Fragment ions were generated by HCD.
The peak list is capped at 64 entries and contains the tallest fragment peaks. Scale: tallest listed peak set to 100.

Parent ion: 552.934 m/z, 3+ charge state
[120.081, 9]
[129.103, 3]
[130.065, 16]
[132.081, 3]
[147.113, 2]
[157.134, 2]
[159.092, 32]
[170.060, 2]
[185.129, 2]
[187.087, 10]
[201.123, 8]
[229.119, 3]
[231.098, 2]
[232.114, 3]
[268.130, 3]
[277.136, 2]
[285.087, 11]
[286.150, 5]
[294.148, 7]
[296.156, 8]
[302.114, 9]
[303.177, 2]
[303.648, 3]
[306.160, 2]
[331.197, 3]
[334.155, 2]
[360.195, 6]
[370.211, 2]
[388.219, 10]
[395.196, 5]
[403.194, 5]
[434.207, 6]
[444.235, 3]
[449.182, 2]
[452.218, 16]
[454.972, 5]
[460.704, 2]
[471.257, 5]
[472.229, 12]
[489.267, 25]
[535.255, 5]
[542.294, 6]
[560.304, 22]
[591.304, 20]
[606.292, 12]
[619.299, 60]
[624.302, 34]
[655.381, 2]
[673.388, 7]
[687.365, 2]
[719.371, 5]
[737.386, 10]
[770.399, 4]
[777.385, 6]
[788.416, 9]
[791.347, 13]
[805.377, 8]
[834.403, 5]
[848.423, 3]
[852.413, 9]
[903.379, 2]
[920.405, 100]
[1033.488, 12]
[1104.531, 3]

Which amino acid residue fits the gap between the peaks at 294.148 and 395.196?
The step is 101.048; threonine (T) has residue mass 101.048 and matches it.

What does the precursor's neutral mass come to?
1655.780 Da [(m/z − 1.00728) × 3].

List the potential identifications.
1. REWFWDLATGTM[+15.9949]K, 99%

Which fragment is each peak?
m/z 120.081: imm(F)
m/z 129.103: y1-H2O
m/z 147.113: y1
m/z 157.134: internal LA-CO
m/z 159.092: imm(W)
m/z 185.129: internal LA
m/z 201.123: internal DL-CO
m/z 229.119: internal DL
m/z 268.130: y5-H2O++
m/z 277.136: y5++
m/z 286.150: b2
m/z 294.148: y2
m/z 302.114: internal WD
m/z 303.648: y6-H2O++
m/z 306.160: internal WF-CO
m/z 331.197: y3-CH4SO
m/z 334.155: internal WF
m/z 360.195: y7-H2O++
m/z 388.219: y4-CH4SO
m/z 395.196: y3
m/z 403.194: b5++
m/z 434.207: y4-H2O
m/z 444.235: a3
m/z 449.182: internal FWD
m/z 452.218: y4
m/z 460.704: b6++
m/z 472.229: b3
m/z 489.267: y5-CH4SO
m/z 535.255: y5-H2O
m/z 560.304: y6-CH4SO
m/z 591.304: a4
m/z 606.292: y6-H2O
m/z 619.299: b4
m/z 624.302: y6
m/z 673.388: y7-CH4SO
m/z 719.371: y7-H2O
m/z 737.386: y7
m/z 777.385: a5
m/z 788.416: y8-CH4SO
m/z 805.377: b5
m/z 834.403: y8-H2O
m/z 852.413: y8
m/z 903.379: b6-NH3
m/z 920.405: b6
m/z 1033.488: b7
m/z 1104.531: b8

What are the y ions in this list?
y1, y2, y3, y4, y5, y6, y7 and y8.

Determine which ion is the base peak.
The peak at m/z 920.405 belongs to b6, i.e. the first 6 residues (REWFWD), charge 1+.

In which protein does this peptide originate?
Hemopexin (HPX, P02790), residues 166 to 178.